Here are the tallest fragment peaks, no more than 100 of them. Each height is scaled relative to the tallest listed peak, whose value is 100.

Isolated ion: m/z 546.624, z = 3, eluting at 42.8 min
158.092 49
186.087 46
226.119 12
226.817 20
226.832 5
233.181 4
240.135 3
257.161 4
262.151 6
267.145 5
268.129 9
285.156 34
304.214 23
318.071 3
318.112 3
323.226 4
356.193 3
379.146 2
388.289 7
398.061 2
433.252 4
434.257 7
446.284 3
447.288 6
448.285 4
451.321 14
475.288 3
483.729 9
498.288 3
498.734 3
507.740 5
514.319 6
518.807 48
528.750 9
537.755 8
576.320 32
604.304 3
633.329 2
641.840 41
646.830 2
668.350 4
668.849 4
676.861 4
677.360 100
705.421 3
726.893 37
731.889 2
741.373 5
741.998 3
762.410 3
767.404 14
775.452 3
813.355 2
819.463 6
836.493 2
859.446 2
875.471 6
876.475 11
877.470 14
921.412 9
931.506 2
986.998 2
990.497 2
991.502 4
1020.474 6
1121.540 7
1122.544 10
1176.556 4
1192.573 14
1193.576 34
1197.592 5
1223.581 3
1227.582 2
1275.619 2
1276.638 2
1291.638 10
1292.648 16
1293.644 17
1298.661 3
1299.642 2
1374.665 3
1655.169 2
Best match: NAVAMDSLNDRK[TMTpro]
Estimated probability: 99%
Other contenders: none
Modifications: a TMTpro tag on K12
Explained intensity: 56%
Backbone bonds with an ion: 10 of 11
Protein match: Putative lipoprotein (Bd0275, Q6MR26)
Position in protein: 94-105
Taxon: Bdellovibrio bacteriovorus
Observed mass: 1636.850 Da
Stretches of unproven order: N9-D10
Identified fragments:
y1	451.32
y2²⁺	304.21
y4	836.49
y5²⁺	475.29
y6²⁺	518.81
y7²⁺	576.32
y8²⁺	641.84
y9²⁺	677.36
y10²⁺	726.89
y11²⁺	762.41
b2	186.09
b3	285.16
b4	356.19
y3-NH3	705.42
y4-NH3	819.46
y8-NH3²⁺	633.33
y9-H2O²⁺	668.35
y9-NH3²⁺	668.85
b3-H2O	267.15
b3-NH3	268.13
a2	158.09
a3	257.16
internal AMD	318.11

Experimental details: Protease used: trypsin. The peptides were measured on Orbitrap Fusion Lumos.